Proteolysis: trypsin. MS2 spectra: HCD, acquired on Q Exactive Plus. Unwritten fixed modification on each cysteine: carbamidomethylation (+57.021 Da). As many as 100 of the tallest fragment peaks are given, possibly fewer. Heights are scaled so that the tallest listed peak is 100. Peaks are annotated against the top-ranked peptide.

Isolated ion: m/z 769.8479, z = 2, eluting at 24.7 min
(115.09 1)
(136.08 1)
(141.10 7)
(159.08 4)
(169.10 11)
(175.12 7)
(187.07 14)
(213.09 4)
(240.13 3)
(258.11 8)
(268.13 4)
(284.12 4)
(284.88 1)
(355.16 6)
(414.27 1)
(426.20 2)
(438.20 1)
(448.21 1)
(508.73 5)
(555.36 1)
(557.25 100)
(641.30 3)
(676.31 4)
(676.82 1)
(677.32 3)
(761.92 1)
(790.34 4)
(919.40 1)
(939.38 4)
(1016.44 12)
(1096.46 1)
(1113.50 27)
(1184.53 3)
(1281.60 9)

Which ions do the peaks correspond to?
| m/z | ion |
|---|---|
| 141.10 | int. AP-CO |
| 159.08 | a2 |
| 169.10 | int. AP |
| 175.12 | y1 |
| 187.07 | b2 |
| 240.13 | int. AAP |
| 258.11 | b3 |
| 355.16 | b4 |
| 426.20 | b5 |
| 438.20 | int. PPEN |
| 448.21 | y4 |
| 508.73 | y9^2+ |
| 557.25 | y10^2+ |
| 641.30 | y12^2+ |
| 676.31 | y6 |
| 676.82 | y13^2+ |
| 790.34 | y7 |
| 919.40 | y8 |
| 1016.44 | y9 |
| 1096.46 | y10-NH3 |
| 1113.50 | y10 |
| 1184.53 | y11 |
| 1281.60 | y12 |

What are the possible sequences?
DAAPAPPENPMSADR
Estimated confidence: 99%